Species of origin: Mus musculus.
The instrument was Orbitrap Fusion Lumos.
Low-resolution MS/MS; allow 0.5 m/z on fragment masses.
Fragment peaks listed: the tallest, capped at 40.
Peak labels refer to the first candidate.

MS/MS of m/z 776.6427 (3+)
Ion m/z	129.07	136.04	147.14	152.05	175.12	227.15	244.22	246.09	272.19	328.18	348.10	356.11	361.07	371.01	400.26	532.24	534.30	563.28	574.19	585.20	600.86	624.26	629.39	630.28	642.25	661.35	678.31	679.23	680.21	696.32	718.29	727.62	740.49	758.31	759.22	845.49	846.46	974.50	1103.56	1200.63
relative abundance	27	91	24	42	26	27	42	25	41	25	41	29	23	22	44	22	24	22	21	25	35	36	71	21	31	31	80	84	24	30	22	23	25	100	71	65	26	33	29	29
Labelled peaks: 129.07 -> y1-H2O, 147.14 -> y1, 175.12 -> a2, 227.15 -> y2-NH3, 244.22 -> y2, 400.26 -> y3, 574.19 -> b5, 600.86 -> y11++, 629.39 -> y6, 630.28 -> y6 13C, 740.49 -> y7-H2O, 758.31 -> y7, 845.49 -> y8, 846.46 -> y8 13C, 974.50 -> y9, 1103.56 -> y10, 1200.63 -> y11
Assignment: SDNEKT(+79.97)DEEPEESEGGDRPK (confidence 0.55); or S(+79.97)DNEKTDEEPEESEGGDRPK (confidence 0.40)
Protein: Transmembrane protein 169 (Tmem169, Q8BG50); Residues: 57-76; Precursor neutral mass: 2326.906 Da